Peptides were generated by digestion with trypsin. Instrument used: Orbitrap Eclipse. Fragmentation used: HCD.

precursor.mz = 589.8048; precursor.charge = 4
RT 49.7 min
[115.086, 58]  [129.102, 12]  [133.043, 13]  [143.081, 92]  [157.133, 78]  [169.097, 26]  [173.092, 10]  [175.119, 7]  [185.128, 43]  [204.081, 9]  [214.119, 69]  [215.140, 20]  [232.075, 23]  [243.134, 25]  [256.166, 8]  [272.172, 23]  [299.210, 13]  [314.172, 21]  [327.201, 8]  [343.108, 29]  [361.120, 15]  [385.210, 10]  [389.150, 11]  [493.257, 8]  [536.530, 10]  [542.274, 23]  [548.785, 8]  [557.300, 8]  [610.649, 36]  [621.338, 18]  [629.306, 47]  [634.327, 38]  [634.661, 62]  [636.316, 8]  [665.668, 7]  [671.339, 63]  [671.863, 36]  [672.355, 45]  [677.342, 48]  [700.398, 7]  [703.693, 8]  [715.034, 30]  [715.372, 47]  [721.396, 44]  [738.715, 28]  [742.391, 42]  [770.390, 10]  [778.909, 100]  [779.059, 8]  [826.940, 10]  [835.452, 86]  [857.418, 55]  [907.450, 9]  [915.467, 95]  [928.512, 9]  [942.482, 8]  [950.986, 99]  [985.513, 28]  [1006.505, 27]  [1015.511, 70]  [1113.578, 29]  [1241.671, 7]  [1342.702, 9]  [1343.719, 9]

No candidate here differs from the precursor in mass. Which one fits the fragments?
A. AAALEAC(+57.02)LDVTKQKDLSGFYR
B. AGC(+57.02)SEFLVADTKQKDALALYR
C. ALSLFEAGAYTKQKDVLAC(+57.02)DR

(A)
Tally of matched b and y ions: 27 for A, 1 for B and 3 for C.

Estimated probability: 99%
Peak labels: y1+ +R (175.119), y4+ +GFY (542.274), y5+ +S (629.306), y6+ +L (742.391), y7+ +D (857.418), y8+ +K (985.513), y8++ (493.257), y9+ +Q (1113.578), y10+ +K (1241.671), y10++ (621.338), y11+ +T (1342.702), y11++ (671.863), y12++ +V (721.396), y13++ +D (778.909), y14++ +L (835.452), y14+++ (557.300), y15++ +C(+57.02) (915.467), y15+++ (610.649), y16++ +A (950.986), y16+++ (634.327), y17++ +E (1015.511), y17+++ (677.342), y18+++ +L (715.034), y18++++ (536.530), y19+++ +A (738.715), b2+ +AA (143.081), b3+ +A (214.119), b4+ +L (327.201), y13-NH3++ (770.390), y14-NH3++ (826.940), y16-NH3++ (942.482), y17-H2O++ (1006.505), a2+ (115.086), a4+ (299.210), AL-CO internal (157.133), AL internal (185.128), AC(+57.02)-CO internal (204.081), LE-CO internal (215.140), AC(+57.02) internal (232.075), LE internal (243.134), AAL internal (256.166), ALE internal (314.172), EAC(+57.02)-H2O internal (343.108), EAC(+57.02) internal (361.120), AALE internal (385.210), C(+57.02)LD internal (389.150), imm. C(cam) (133.043), y16+++ isotope (634.661), y18+++ isotope (715.372)